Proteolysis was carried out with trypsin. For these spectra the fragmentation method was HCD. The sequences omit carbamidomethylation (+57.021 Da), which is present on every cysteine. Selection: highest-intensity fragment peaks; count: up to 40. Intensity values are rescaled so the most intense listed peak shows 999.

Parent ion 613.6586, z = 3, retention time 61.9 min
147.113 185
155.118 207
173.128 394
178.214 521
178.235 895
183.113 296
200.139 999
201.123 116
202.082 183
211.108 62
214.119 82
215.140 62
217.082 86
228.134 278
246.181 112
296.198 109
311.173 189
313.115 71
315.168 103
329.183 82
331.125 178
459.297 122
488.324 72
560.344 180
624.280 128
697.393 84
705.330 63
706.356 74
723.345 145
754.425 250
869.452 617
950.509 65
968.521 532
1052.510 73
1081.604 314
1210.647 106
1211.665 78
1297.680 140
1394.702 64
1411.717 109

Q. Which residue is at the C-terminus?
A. Lysine, written K.

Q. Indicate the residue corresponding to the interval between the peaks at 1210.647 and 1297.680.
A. Observed difference: 87.033. Matching residue: serine (S). Residue mass: 87.032.

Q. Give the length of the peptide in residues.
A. 18 amino acid residues.

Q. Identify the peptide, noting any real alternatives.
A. NLTVNSELVDGHTGGVVK
How sure: 0.99

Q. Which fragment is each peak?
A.
m/z 147.113: y(1)
m/z 246.181: y(2)
m/z 173.128: y(3)²⁺
m/z 459.297: y(5)
m/z 560.344: y(6)
m/z 697.393: y(7)
m/z 754.425: y(8)
m/z 869.452: y(9)
m/z 968.521: y(10)
m/z 1081.604: y(11)
m/z 1210.647: y(12)
m/z 1297.680: y(13)
m/z 1411.717: y(14)
m/z 706.356: y(14)²⁺
m/z 228.134: b(2)
m/z 329.183: b(3)
m/z 950.509: y(10)-H2O
m/z 1394.702: y(14)-NH3
m/z 211.108: b(2)-NH3
m/z 311.173: b(3)-H2O
m/z 200.139: a(2)
m/z 183.113: internal TV-H2O
m/z 201.123: internal TV
m/z 202.082: internal NS
m/z 214.119: internal VN
m/z 215.140: internal LT
m/z 217.082: internal SE
m/z 313.115: internal NSE-H2O
m/z 315.168: internal TVN
m/z 331.125: internal NSE